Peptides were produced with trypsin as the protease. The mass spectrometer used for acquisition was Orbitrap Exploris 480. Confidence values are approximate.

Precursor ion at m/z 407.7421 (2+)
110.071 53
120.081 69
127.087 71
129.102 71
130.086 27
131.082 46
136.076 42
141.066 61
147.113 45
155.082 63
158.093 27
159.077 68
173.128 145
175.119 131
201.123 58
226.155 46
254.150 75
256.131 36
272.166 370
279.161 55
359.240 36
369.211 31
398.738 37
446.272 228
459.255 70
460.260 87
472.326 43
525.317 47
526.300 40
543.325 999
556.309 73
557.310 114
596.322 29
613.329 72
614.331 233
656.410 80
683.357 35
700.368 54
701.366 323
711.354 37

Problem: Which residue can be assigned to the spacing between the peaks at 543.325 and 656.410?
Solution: Subtraction gives 113.085, which matches the residue mass of leucine or isoleucine (L/I) (113.084).

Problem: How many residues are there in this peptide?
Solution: Peptide length = 8 residues.

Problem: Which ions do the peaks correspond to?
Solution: a2 at 131.08 | b2-H2O at 141.07 | y1-NH3 at 158.09 | b2 at 159.08 | y1 at 175.12 | b3-H2O at 254.15 | internal PSA at 256.13 | y5 2+ at 272.17 | y3 at 359.24 | b4 at 369.21 | precursor-H2O 2+ at 398.74 | y4 at 446.27 | y5-H2O at 525.32 | y5-NH3 at 526.30 | y5 at 543.33 | y6 at 656.41

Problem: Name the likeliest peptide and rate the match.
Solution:
1. GTLPSALR	0.99

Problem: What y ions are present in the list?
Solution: y1, y3, y4, y5 and y6.